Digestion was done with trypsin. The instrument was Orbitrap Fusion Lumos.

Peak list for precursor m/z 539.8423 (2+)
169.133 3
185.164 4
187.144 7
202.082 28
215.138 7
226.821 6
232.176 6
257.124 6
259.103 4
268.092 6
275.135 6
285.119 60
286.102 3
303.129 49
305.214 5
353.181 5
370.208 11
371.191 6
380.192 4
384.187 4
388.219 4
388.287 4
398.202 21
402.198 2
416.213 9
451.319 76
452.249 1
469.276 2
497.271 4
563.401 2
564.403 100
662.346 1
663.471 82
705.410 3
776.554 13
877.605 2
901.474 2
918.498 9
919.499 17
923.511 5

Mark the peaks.
187.14 = int. TI-CO, 202.08 = b2, 215.14 = int. TI, 275.14 = a3, 285.12 = b3-H2O, 286.10 = b3-NH3, 303.13 = b3, 305.21 = cleaved tag, 388.22 = a4, 398.20 = b4-H2O, 416.21 = b4, 451.32 = y1, 497.27 = b5-H2O, 564.40 = y2, 663.47 = y3, 776.55 = y4, 877.61 = y5

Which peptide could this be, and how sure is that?
SNTIVLK(+304.21)
Confidence in the match: near certain, 99%
Also possible: none found

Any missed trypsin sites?
No.